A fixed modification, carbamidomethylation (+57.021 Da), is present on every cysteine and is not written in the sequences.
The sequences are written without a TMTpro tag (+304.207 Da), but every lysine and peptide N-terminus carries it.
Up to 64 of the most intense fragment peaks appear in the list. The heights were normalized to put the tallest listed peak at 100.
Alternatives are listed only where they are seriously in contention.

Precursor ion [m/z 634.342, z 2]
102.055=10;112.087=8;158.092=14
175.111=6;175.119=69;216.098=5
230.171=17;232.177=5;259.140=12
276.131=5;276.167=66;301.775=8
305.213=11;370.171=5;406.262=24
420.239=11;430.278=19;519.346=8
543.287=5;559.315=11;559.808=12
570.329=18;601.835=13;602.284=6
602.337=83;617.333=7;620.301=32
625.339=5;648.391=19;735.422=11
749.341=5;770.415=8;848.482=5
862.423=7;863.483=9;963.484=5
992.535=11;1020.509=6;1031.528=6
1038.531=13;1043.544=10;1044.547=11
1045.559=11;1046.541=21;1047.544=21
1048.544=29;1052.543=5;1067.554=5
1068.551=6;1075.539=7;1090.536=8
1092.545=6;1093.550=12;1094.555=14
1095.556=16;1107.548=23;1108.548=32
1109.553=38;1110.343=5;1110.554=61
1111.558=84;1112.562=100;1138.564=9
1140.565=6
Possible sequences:
  TLESQETR: near certain
PTMs: only the fixed ones; Molecular formula: C46[13C]7H91N13[15N]2O20; Share of listed intensity explained: 29%; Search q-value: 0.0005; Order not shown by the fragments: none
Peaks accounted for: y1+ (175.119); y2+ (276.167); y5+ (620.301); b1+ (406.262); b3+ (648.391); y1-NH3+ (158.092); y2-NH3+ (259.140); tag ion (305.213); b6+ (992.535); b4+ (735.422); imm. E (102.055); b5+ (863.483); b2+ (519.346); imm. R-NH3 (112.087); y7+ (862.423); y5-H2O+ (602.284); p-H2O++ (625.339); y6+ (749.341)

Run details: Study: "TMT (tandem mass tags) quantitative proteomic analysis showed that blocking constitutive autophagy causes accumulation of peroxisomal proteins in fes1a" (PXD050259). Source species: Arabidopsis thaliana. The peptides come from proteins digested with trypsin. The fragmentation method was HCD, and the measurements were made on Q Exactive HF.